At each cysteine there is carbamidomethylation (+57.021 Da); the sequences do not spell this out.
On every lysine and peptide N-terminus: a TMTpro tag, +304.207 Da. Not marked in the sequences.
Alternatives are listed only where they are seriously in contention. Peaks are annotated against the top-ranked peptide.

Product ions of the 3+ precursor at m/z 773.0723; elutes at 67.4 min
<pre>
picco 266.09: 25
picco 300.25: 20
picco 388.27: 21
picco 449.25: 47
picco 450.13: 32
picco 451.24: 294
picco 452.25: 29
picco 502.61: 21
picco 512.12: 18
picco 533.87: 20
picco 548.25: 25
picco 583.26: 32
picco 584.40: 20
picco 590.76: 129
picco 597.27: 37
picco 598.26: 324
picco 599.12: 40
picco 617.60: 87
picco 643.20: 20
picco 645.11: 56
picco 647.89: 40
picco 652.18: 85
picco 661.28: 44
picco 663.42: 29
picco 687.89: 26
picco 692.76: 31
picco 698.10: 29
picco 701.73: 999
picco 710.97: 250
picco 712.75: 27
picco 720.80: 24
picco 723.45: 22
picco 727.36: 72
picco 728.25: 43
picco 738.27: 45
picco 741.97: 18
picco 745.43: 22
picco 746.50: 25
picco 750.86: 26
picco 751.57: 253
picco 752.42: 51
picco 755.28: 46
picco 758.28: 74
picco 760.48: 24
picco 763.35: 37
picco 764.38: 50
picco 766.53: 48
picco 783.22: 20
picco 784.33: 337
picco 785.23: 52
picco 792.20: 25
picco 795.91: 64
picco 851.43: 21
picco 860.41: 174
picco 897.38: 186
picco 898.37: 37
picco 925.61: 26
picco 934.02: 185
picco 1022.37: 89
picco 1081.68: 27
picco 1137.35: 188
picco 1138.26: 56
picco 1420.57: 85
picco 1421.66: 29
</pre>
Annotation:
- 449.25: y5^2
- 451.24: y1
- 452.25: y1+i
- 590.76: y8^2
- 598.26: y2
- 599.12: y2+i
- 617.60: b8^2
- 652.18: b9-18^2
- 661.28: b9^2
- 701.73: b10-18^2
- 710.97: b10^2
- 712.75: y10^2
- 727.36: y3
- 728.25: y3+i
- 758.28: b11-18^2
- 763.35: y11^2
- 784.33: y4
- 785.23: y4+i
- 792.20: b4
- 795.91: b12^2
- 851.43: b13-18^2
- 860.41: b13^2
- 897.38: y5
- 898.37: y5+i
- 934.02: b14^2
- 1022.37: b6
- 1137.35: b7
- 1138.26: b7+i
- 1420.57: b10
- 1421.66: b10+i
Proposed sequence: TQEETEDPSVIGEFK - firm
Calculated monoisotopic mass: 2316.1982 Da
Share of listed intensity explained: 77%
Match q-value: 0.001
Protein's organism: Homo sapiens
Measured neutral mass: 2316.195 Da
Order not fixed by the main ion series: T1-E4

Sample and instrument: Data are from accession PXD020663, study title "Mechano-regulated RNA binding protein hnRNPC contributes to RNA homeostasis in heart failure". The specimen is from Homo sapiens. Proteins were subjected to digestion with trypsin. The mass spectrometer used was Orbitrap Fusion Lumos, with CID as the fragmentation method. The fragment scans are low resolution (about ±0.5 m/z).